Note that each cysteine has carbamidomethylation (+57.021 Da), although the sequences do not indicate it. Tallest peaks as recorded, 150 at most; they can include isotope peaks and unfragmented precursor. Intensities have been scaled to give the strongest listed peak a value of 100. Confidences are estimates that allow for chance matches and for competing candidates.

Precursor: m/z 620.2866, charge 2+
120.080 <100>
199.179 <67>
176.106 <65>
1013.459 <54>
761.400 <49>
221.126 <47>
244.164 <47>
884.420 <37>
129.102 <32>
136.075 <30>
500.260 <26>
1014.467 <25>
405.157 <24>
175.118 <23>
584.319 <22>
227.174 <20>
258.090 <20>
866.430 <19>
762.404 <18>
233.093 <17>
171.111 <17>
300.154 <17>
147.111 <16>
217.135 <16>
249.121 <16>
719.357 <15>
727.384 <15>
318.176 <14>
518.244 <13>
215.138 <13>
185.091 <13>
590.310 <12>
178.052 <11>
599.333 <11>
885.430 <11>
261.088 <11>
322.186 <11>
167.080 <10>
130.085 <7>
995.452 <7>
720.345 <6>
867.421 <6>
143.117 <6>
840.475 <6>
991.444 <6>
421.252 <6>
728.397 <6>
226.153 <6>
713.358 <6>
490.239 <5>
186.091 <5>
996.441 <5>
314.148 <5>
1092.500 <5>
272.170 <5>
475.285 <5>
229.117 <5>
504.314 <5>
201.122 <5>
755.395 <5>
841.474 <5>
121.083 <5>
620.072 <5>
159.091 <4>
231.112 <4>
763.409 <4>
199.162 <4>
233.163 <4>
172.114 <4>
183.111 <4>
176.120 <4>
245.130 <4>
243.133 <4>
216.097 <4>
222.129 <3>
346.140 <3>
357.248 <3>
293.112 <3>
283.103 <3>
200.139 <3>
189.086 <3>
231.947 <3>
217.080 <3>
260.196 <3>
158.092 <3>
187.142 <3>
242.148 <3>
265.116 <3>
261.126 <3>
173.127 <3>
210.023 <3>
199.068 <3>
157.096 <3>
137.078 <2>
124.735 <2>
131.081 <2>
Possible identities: {"FTDDPCFLPK": "high, 99%"}
PTMs: only the fixed ones | Chemical formula: C57H82N12O17S | Share of listed intensity explained: 33% | Bond coverage: 7 of 9 | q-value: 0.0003 | Source protein: Catenin alpha-3 (CTNNA3, Q9UI47) | Location: 108-117 | Protein's organism: Homo sapiens | Precursor neutral mass: 1238.559 Da | Stretches of unproven order: P5-C6
Interpreted peaks:
Imm-F	120.080
y6	761.400
a2	221.126
y2	244.164
y1-H2O	129.102
int(PCF)	405.157
y6 13C	762.404
y1	147.111
b2	249.121
y1-NH3	130.085
y8	991.444
y2-H2O	226.153
y9	1092.500
y4	504.314
Imm-F 13C	121.083
b2-H2O	231.112
y6 13C2	763.409
a2 13C	222.129
b3-H2O	346.140
y3	357.248
Likely also present: LLEGNEYVFR (2+, m/z 620.32): y1 175.118, b2 227.174, y2 322.186, y3 421.252, y4 584.319, y5 713.358, y7 884.420, y8 1013.459

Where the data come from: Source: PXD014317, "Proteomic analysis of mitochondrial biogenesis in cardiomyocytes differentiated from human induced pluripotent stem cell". Organisms in this study: Homo sapiens and Mus musculus. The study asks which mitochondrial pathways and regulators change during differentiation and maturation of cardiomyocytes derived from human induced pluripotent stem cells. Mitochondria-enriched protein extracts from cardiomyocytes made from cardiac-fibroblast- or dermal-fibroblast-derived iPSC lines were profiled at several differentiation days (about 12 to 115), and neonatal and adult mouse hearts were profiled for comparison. Experimental condition: material: iPSC-derived cardiomyocytes; time: day 115 of differentiation; extract: mitochondria-enriched protein extract. For digestion, trypsin was used. Run on Q Exactive.